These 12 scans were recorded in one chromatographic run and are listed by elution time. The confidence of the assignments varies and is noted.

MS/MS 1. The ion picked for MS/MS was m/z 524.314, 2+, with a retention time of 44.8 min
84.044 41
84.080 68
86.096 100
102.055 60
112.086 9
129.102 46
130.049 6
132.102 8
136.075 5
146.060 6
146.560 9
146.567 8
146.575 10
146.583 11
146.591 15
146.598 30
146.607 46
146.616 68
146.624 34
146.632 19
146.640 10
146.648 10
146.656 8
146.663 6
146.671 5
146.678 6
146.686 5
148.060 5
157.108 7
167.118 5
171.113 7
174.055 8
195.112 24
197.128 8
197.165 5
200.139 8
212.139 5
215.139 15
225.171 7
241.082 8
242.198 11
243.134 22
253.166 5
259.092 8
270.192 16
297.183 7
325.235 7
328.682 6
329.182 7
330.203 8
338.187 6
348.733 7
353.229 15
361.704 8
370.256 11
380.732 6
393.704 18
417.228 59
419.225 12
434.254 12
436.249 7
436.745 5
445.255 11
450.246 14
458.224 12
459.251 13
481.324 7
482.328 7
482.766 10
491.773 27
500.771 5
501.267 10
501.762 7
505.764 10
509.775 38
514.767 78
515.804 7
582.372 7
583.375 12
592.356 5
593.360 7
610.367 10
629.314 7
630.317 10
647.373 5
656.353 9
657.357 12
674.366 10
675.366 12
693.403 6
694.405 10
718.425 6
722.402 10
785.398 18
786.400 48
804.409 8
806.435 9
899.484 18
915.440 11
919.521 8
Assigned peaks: -
Sequences that fit: none found

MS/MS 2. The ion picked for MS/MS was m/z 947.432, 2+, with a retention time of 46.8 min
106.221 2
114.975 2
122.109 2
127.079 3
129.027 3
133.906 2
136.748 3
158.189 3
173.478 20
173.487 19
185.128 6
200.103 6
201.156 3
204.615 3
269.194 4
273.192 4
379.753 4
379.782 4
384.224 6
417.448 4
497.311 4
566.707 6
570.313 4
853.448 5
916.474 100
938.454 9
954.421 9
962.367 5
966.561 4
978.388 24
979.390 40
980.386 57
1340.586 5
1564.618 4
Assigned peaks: -
Sequences that fit: no peptide assigned

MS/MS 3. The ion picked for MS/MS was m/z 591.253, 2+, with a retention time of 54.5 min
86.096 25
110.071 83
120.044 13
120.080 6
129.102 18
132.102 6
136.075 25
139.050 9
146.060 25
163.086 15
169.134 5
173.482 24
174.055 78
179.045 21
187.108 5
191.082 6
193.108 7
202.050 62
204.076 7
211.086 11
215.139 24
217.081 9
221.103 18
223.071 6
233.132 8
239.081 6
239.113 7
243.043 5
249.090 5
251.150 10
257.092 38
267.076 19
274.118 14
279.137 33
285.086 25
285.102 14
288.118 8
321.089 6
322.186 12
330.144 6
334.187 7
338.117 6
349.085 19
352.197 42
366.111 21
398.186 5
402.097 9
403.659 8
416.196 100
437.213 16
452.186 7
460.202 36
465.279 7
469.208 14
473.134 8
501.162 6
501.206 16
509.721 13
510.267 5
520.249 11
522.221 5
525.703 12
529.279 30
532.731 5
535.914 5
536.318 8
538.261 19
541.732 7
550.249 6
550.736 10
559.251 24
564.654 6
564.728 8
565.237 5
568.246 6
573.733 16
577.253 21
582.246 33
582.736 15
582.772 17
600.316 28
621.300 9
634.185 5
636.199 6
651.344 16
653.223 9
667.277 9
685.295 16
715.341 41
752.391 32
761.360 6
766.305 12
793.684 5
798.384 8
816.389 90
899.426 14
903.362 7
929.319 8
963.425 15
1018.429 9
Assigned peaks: -
Sequences that fit: no peptide assigned

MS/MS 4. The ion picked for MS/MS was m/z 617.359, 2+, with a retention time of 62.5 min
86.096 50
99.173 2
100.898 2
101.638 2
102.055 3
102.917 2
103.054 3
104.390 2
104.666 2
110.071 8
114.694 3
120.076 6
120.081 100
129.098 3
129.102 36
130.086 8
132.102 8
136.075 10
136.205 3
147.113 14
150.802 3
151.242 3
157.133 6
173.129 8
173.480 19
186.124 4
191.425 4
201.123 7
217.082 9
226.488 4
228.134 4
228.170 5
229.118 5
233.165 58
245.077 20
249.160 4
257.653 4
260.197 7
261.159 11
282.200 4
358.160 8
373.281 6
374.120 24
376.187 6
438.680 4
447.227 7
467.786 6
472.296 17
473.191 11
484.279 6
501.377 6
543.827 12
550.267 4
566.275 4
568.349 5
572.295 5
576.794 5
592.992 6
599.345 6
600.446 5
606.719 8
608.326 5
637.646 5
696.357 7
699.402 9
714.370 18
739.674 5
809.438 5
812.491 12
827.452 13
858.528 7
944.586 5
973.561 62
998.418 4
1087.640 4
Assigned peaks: 147.113: y1 +K | 260.197: y2 +I | 373.281: y3 +L | 501.377: y4 +K | 600.446: y5 +V | 858.528: y7 +EE | 973.561: y8 +D | 543.827: y9(2+) +L | 261.159: b2 +FL | 376.187: b3 +D | 129.102: y1-H2O | 130.086: y1-NH3 | 233.165: a2 | 201.123: int. LD-CO | 217.082: int. DE-CO | 228.170: int. VK | 229.118: int. LD | 245.077: int. DE | 358.160: int. LDE | 374.120: int. DEE | 473.191: int. DEEV | 86.096: L/I immonium | 102.055: E immonium | 120.081: F immonium
Sequences that fit:
  FLDEEVKLIK, 99%

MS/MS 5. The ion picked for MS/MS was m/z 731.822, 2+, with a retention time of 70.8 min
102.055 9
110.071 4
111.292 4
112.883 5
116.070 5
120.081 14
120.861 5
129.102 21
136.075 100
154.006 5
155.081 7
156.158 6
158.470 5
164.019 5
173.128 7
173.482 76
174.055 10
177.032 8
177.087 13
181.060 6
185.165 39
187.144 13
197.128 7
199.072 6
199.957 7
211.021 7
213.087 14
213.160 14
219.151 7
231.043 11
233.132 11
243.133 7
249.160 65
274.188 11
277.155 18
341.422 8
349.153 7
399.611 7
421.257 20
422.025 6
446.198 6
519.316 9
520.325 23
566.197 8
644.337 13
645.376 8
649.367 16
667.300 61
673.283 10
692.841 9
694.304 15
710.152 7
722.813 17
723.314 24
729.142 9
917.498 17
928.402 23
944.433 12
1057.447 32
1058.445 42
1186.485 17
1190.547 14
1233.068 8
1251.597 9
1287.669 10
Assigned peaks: -
Sequences that fit: no reliable match

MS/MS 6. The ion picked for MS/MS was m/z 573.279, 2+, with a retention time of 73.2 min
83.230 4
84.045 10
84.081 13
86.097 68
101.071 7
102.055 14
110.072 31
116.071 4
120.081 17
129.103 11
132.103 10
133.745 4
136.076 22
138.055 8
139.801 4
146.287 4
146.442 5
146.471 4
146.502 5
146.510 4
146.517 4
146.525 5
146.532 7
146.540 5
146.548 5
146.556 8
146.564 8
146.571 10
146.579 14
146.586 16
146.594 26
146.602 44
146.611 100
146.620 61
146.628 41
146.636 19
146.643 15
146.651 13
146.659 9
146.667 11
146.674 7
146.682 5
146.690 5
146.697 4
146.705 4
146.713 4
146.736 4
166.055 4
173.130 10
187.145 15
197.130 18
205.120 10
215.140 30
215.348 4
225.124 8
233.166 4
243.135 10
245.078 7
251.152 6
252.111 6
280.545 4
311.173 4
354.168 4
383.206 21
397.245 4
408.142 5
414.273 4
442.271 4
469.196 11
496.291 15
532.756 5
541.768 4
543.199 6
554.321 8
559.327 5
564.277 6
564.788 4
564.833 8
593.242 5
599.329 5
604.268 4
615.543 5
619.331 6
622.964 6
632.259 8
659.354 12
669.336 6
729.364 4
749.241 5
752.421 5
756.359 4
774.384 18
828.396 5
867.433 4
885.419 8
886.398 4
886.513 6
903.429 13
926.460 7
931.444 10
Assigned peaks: 132.103: y1 +I | 383.206: y3 +HN | 496.291: y4 +I | 659.354: y5 +Y | 774.384: y6 +D | 903.429: y7 +E | 243.135: b2 +EL | 885.419: y7-H2O | 886.398: y7-NH3 | 225.124: b2-H2O | 354.168: b3-H2O | 469.196: b4-H2O | 632.259: b5-H2O | 102.055: a1 | 215.140: a2 | 564.277: prec-H2O(2+) | 408.142: int. EDY | 84.045: E-H2O immonium | 86.097: L/I immonium | 110.072: H immonium | 136.076: Y immonium
Sequences that fit:
  ELEDYIHNI, 99%

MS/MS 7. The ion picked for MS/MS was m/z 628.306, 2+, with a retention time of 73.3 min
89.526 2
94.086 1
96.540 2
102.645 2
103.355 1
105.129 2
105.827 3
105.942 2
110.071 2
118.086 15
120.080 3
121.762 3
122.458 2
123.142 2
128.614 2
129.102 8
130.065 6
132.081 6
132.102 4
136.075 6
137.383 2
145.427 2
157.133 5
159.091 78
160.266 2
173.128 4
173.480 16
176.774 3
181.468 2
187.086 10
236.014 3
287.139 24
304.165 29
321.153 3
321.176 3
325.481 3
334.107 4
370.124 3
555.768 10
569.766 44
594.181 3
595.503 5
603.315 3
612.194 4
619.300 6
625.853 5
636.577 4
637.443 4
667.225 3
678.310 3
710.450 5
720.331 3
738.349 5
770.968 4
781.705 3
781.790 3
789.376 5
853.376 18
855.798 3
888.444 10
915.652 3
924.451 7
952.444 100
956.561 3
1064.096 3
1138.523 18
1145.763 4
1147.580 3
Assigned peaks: 118.086: y1 +V | 304.165: y2 +W | 738.349: b6 | 853.376: b7 +D | 952.444: b8 +V | 1138.523: b9 +W | 569.766: b9(2+) | 603.315: b5-CH4SO | 789.376: b7-CH4SO | 888.444: b8-CH4SO | 924.451: a8 | 619.300: prec-H2O(2+) | 334.107: int. DM[Oxidation]A | 136.075: Y immonium | 159.091: W immonium
Sequences that fit:
  KLYDM[Oxidation]ADVWV, 90%

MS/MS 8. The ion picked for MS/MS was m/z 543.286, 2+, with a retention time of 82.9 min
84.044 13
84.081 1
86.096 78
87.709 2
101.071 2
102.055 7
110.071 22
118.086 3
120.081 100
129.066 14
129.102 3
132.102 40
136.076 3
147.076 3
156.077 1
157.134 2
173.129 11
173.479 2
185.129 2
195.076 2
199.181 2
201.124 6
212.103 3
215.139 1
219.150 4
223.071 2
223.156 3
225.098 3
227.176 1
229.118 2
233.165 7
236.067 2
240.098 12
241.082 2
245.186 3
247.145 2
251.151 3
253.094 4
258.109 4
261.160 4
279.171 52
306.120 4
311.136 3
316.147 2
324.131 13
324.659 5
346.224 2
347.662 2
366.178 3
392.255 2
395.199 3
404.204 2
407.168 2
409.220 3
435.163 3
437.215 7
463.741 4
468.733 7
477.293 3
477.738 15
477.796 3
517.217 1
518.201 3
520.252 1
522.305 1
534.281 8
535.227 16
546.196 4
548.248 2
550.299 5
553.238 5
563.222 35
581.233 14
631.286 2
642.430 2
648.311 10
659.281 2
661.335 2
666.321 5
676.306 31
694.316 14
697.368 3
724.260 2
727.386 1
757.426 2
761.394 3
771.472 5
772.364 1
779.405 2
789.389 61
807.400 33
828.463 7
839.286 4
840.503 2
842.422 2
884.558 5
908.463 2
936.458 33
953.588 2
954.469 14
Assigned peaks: 132.102: y1 +L | 279.171: y2 +F | 392.255: y3 +L | 757.426: y6 +DHI | 828.463: y7 +A | 258.109: b2 +EQ | 581.233: b5 +ADH | 694.316: b6 +I | 347.662: b6(2+) | 807.400: b7 +L | 404.204: b7(2+) | 954.469: b8 +F | 477.738: b8(2+) | 261.160: y2-H2O | 240.098: b2-H2O | 241.082: b2-NH3 | 311.136: b3-H2O | 563.222: b5-H2O | 676.306: b6-H2O | 789.389: b7-H2O | 395.199: b7-H2O(2+) | 936.458: b8-H2O | 468.733: b8-H2O(2+) | 102.055: a1 | 553.238: a5 | 666.321: a6 | 779.405: a7 | 534.281: prec-H2O(2+) | 199.181: int. IL-CO | 223.156: int. HI-CO | 225.098: int. DH-CO | 227.176: int. IL | 251.151: int. HI | 253.094: int. DH | 324.131: int. ADH | 366.178: int. DHI | 437.215: int. ADHI | 84.044: E-H2O immonium | 86.096: L/I immonium | 101.071: Q immonium | 110.071: H immonium | 120.081: F immonium
Sequences that fit:
  EQADHILFL, 90%

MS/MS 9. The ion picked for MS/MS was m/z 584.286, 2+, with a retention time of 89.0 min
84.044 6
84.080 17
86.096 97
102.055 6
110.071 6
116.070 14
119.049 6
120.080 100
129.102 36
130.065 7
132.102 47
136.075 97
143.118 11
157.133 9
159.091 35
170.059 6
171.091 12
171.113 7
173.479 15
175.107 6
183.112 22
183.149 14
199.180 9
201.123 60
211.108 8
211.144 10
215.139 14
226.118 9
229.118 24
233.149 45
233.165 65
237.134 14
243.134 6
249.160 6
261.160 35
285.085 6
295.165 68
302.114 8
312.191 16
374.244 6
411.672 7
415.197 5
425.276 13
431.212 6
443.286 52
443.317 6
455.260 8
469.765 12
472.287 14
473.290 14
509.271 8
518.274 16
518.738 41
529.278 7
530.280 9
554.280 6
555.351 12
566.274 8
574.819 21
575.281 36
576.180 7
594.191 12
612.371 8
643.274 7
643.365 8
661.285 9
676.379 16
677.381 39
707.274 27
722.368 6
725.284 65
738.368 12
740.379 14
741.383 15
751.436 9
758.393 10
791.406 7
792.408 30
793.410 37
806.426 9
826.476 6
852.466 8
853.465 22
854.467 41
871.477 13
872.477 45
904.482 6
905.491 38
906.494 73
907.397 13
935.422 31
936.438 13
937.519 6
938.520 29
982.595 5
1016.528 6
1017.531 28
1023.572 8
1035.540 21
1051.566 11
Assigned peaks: -
Sequences that fit: not identified

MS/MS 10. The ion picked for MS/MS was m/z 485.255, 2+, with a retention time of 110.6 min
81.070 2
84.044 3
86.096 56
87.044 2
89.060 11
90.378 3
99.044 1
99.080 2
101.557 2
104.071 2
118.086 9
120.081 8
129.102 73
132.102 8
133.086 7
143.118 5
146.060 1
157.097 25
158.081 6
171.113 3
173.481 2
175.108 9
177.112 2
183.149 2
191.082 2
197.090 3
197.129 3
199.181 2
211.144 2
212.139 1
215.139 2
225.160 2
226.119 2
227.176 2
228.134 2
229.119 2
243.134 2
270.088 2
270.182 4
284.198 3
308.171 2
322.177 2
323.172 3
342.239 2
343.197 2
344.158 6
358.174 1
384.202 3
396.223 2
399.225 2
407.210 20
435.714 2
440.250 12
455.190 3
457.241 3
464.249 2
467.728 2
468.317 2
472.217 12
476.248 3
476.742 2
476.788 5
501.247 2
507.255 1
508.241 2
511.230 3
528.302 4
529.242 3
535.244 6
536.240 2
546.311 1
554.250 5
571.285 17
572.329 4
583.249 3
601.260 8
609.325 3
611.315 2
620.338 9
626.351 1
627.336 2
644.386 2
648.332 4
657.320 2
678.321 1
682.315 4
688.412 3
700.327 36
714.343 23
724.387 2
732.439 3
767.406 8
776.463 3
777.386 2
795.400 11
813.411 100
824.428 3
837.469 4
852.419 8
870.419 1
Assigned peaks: -
Sequences that fit: no peptide assigned

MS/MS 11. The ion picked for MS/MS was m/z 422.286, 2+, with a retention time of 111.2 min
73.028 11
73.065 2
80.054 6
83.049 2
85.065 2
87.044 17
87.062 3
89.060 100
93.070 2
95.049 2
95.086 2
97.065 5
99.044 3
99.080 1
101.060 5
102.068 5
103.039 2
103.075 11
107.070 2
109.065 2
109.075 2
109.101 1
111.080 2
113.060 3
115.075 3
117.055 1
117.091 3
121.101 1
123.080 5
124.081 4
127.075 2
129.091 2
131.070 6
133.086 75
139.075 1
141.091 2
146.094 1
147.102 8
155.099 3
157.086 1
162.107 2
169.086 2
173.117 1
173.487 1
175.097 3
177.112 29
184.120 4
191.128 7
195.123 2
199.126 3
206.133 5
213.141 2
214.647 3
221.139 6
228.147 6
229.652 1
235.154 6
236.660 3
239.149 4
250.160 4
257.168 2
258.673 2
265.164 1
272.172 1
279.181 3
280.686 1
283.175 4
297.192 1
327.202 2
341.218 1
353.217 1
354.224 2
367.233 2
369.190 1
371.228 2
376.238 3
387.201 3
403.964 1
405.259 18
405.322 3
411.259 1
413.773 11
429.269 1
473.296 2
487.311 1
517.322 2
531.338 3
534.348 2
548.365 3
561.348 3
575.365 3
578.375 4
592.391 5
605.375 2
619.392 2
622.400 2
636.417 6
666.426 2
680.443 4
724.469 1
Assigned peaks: -
Sequences that fit: no reliable match

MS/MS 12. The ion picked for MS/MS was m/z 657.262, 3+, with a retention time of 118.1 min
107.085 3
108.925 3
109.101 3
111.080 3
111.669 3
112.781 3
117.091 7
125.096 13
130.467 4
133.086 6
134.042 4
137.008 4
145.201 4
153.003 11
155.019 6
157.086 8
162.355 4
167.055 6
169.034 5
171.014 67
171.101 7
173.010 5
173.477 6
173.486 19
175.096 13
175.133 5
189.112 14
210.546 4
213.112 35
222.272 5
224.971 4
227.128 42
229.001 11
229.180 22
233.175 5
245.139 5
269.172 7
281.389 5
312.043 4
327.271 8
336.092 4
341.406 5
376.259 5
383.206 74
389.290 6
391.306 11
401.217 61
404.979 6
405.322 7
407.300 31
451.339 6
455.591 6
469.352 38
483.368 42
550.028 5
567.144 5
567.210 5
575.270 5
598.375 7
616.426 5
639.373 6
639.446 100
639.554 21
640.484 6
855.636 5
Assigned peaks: -
Sequences that fit: unknown

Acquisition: Organism of origin: Homo sapiens. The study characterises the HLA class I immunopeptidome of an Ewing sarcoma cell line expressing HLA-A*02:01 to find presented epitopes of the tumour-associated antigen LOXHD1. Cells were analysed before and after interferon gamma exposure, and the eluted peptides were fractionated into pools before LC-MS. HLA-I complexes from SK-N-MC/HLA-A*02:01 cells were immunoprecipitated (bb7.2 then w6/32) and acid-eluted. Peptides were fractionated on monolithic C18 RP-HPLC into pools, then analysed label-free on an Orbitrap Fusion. Experimental condition: run type: fraction series; strain: SK-N-MC expressing HLA-A*02:01; material: cells; health: Ewing sarcoma; treatment: interferon gamma; dose: 100 IU/mL; time: 24 h; extract: HLA class I peptides (bb7.2 immunoprecipitation); fraction: 2. Take into account that no protease digestion was applied to these peptides. Instrument: Orbitrap Fusion; fragmentation: HCD.